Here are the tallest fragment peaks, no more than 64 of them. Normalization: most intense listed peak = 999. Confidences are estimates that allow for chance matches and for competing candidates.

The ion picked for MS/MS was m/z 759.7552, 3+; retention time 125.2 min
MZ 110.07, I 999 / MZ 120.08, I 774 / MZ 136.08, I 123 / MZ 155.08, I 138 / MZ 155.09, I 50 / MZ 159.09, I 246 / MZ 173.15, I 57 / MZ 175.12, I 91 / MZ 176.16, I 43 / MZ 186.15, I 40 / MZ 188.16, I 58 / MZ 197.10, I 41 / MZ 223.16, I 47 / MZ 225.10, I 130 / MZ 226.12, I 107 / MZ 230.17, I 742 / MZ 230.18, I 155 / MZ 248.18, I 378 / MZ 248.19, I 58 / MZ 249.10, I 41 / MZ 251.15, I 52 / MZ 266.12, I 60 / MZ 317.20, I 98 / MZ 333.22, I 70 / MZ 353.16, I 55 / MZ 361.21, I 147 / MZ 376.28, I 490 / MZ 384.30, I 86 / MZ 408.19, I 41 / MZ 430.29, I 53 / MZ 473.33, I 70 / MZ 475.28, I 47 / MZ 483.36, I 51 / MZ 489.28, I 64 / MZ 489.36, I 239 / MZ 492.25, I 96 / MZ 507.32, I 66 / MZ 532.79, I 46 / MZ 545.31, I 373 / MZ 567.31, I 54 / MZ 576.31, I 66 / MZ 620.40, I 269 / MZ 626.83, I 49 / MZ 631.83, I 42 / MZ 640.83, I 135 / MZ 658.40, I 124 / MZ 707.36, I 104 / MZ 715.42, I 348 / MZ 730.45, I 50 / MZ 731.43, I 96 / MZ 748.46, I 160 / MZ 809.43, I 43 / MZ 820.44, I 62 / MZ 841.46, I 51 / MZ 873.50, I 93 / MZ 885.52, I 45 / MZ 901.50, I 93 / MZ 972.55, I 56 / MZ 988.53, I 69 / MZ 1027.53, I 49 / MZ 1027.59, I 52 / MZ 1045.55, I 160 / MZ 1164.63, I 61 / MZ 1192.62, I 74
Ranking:
1. (tmt)-SIDLGWSGFISHQMLK(tmt), 99%
Modified residues: a TMT 6/10/11-plex tag on the N-terminus and a TMT 6/10/11-plex tag on K16; Elemental formula: C99[13C]8H167N23[15N]2O27S; Precursor mass error: +2.0 ppm; Intensity explained: 68%; Backbone bonds with an ion: 15 of 15; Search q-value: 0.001; Protein match: Meprin A subunit alpha (MEP1A, Q16819); Neutral mass: 2276.244 Da; Residues whose order the peaks leave open: none
Fragment matches:
MZ 110.07, I 999, annotation Imm-H / MZ 120.08, I 774, annotation Imm-F / MZ 136.08, I 123, annotation unknown / MZ 155.08, I 138, annotation unknown / MZ 155.09, I 50, annotation unknown / MZ 159.09, I 246, annotation Imm-W / MZ 173.15, I 57, annotation unknown / MZ 175.12, I 91, annotation unknown / MZ 176.16, I 43, annotation unknown / MZ 186.15, I 40, annotation unknown / MZ 188.16, I 58, annotation unknown / MZ 197.10, I 41, annotation internal-SH-CO / MZ 223.16, I 47, annotation unknown / MZ 225.10, I 130, annotation internal-SH / MZ 226.12, I 107, annotation unknown / MZ 230.17, I 742, annotation intact tag / MZ 230.18, I 155, annotation unknown / MZ 248.18, I 378, annotation unknown / MZ 248.19, I 58, annotation unknown / MZ 249.10, I 41, annotation unknown / MZ 251.15, I 52, annotation unknown / MZ 266.12, I 60, annotation internal-HQ / MZ 317.20, I 98, annotation b1 / MZ 333.22, I 70, annotation unknown / MZ 353.16, I 55, annotation internal-SHQ / MZ 361.21, I 147, annotation unknown / MZ 376.28, I 490, annotation y1 / MZ 384.30, I 86, annotation unknown / MZ 408.19, I 41, annotation unknown / MZ 430.29, I 53, annotation b2 / MZ 473.33, I 70, annotation unknown / MZ 475.28, I 47, annotation unknown / MZ 483.36, I 51, annotation unknown / MZ 489.28, I 64, annotation unknown / MZ 489.36, I 239, annotation y2 / MZ 492.25, I 96, annotation unknown / MZ 507.32, I 66, annotation unknown / MZ 532.79, I 46, annotation unknown / MZ 545.31, I 373, annotation b3 / MZ 567.31, I 54, annotation unknown / MZ 576.31, I 66, annotation unknown / MZ 620.40, I 269, annotation y3 / MZ 626.83, I 49, annotation unknown / MZ 631.83, I 42, annotation unknown / MZ 640.83, I 135, annotation unknown / MZ 658.40, I 124, annotation b4 / MZ 707.36, I 104, annotation unknown / MZ 715.42, I 348, annotation b5 / MZ 730.45, I 50, annotation y4-H2O / MZ 731.43, I 96, annotation y4-NH3 / MZ 748.46, I 160, annotation y4 / MZ 809.43, I 43, annotation unknown / MZ 820.44, I 62, annotation unknown / MZ 841.46, I 51, annotation unknown / MZ 873.50, I 93, annotation a6 / MZ 885.52, I 45, annotation y5 / MZ 901.50, I 93, annotation b6 / MZ 972.55, I 56, annotation y6 / MZ 988.53, I 69, annotation b7 / MZ 1027.53, I 49, annotation b8-H2O / MZ 1027.59, I 52, annotation unknown / MZ 1045.55, I 160, annotation b8 / MZ 1164.63, I 61, annotation a9 / MZ 1192.62, I 74, annotation b9

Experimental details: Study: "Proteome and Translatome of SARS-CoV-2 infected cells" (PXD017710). The sample was sourced from Homo sapiens. Human cells were infected with SARS-CoV-2 and their proteome and translatome were profiled at 2, 6, 10 and 24 hours after infection. Samples were multiplexed with TMT labelling, with a bridge channel of control sample, and the pooled multiplex was fractionated by high-pH reversed-phase chromatography. The sample: run type: fraction series; material: cells; fraction: 8. Cleavage enzyme: trypsin. How were the spectra acquired? On Q Exactive HF, using HCD.